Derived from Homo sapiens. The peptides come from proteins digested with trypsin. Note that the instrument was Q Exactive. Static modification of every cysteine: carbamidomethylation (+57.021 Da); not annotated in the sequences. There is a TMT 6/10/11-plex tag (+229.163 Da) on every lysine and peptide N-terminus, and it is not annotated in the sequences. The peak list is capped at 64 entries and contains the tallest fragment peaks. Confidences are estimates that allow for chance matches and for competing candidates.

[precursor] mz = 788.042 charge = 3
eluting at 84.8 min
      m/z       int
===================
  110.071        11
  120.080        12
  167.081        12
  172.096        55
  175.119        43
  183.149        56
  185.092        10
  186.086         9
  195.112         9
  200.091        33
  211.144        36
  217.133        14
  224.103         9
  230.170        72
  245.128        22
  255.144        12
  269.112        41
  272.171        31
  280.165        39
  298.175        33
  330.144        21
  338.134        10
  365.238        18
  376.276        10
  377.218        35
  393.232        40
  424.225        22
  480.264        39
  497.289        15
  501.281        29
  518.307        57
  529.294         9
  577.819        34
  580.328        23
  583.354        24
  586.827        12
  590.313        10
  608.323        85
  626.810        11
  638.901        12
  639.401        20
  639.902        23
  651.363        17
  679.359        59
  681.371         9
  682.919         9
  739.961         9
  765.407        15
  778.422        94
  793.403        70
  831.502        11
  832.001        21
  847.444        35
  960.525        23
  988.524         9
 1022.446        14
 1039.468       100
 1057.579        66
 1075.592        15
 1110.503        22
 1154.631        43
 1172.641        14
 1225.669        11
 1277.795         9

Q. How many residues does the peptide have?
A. Its length is 18 residues.

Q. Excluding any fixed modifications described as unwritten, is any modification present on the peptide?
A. Yes (phosphorylation on S12).

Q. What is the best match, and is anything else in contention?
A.
  YSQANMDAPPLS[Phospho]PYPFVR: confident, 99%

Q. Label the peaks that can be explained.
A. F immonium = 120.08 | y1 = 175.12 | int(PL-CO) = 183.15 | int(AN) = 186.09 | int(PP) = 195.11 | int(PL) = 211.14 | int(PF-CO) = 217.13 | cleaved tag = 230.17 | int(PF) = 245.13 | a1 = 365.24 | b1 = 393.23 | y7-H3PO4++ = 424.23 | b2 = 480.26 | y4-NH3 = 501.28 | y4 = 518.31 | y9-H3PO4++ = 529.29 | y10-H3PO4++ = 577.82 | a3 = 580.33 | b3-H2O = 590.31 | b3 = 608.32 | y10++ = 626.81 | a4 = 651.36 | b4 = 679.36 | y5 = 681.37 | a5 = 765.41 | y6 = 778.42 | b5 = 793.40 | y7-H3PO4 = 847.44 | y8-H3PO4 = 960.53 | b7-NH3 = 1022.45 | b7 = 1039.47 | y9-H3PO4 = 1057.58 | b8 = 1110.50 | y10-H3PO4 = 1154.63 | y11-H3PO4 = 1225.67

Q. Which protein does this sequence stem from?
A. Retinoblastoma-like protein 2 (RBL2, Q08999), residues 1024 to 1041.

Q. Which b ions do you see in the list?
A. b1, b2, b3, b4, b5, b7 and b8.

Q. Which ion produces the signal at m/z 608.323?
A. The m/z 608.323 peak is b3, meaning the first 3 residues (YSQ), charge 1+.

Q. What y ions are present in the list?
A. y1, y4, y5, y6 and y10.